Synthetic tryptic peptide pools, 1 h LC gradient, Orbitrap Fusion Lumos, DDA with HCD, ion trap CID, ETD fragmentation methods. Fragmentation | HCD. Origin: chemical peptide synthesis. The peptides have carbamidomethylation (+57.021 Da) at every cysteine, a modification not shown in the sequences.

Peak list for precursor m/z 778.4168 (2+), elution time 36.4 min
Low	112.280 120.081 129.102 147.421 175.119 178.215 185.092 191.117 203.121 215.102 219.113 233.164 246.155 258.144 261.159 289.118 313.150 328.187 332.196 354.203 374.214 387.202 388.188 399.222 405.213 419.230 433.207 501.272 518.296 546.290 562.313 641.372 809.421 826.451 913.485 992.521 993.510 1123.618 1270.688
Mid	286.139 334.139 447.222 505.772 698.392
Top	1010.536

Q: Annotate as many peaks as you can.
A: 120.081 = imm(F) | 175.119 = y1 | 185.092 = int(PS) | 191.117 = int(AF-CO) | 215.102 = b2 | 219.113 = int(AF) | 233.164 = int(FL-CO) | 246.155 = y2 | 258.144 = a3 | 261.159 = int(FL) | 286.139 = b3 | 313.150 = int(PSQ) | 332.196 = int(AFL) | 334.139 = int(DAF) | 374.214 = y3 | 405.213 = y8-NH3++ | 433.207 = b4 | 447.222 = int(DAFL) | 505.772 = y10++ | 518.296 = a5 | 546.290 = b5 | 562.313 = y11++ | 641.372 = y6 | 698.392 = y7 | 809.421 = y8-NH3 | 826.451 = y8 | 913.485 = y9 | 992.521 = y10-H2O | 993.510 = y10-NH3 | 1010.536 = y10 | 1123.618 = y11 | 1270.688 = y12

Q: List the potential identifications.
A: VDAFLPSQGPGLQAR, probability 0.99